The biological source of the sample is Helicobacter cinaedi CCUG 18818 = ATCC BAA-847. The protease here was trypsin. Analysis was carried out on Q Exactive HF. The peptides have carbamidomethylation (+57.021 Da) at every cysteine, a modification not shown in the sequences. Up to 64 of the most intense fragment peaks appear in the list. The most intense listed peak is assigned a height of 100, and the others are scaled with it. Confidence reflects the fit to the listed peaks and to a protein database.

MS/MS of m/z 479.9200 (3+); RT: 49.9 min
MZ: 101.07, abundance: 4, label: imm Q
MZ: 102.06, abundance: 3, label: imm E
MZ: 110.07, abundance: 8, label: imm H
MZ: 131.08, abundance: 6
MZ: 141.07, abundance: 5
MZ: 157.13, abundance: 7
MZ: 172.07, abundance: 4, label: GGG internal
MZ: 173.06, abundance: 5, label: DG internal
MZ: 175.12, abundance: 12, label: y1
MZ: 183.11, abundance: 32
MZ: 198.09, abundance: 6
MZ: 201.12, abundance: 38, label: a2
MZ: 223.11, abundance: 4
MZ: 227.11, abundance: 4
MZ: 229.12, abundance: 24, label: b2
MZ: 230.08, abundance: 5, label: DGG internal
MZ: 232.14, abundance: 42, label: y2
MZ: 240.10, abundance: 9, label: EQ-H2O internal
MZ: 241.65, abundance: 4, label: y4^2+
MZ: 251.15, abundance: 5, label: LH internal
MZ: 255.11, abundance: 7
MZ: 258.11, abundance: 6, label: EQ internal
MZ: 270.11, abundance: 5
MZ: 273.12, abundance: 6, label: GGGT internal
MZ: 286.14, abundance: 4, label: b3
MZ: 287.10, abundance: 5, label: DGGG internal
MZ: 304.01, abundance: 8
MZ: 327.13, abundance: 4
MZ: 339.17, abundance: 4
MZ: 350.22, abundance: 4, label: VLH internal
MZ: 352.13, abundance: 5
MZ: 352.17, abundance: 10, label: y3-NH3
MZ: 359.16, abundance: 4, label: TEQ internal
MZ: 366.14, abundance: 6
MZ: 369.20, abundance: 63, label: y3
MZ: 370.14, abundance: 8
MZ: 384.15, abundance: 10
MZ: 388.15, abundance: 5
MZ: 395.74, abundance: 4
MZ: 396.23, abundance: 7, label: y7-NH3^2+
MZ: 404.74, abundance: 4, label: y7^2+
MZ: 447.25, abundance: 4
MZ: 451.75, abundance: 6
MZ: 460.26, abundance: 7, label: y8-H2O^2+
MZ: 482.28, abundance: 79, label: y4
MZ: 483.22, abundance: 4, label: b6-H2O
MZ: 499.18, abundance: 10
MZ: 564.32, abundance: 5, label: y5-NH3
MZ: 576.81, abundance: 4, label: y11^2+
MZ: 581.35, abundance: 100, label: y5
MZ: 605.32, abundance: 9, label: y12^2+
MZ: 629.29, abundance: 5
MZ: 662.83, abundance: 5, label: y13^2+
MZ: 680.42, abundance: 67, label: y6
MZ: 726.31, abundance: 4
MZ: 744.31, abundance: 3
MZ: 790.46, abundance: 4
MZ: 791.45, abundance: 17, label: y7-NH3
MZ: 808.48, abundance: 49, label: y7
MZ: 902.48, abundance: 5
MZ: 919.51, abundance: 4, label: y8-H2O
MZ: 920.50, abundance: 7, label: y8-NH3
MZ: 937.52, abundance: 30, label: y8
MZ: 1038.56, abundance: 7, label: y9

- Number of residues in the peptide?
  14 residues long.

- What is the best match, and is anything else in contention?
  #1 LDGGGTEQVVLHGR	99%

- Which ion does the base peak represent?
  Ion: y5. m/z: 581.35. Corresponds to the last 5 residues (VLHGR), charge 1+.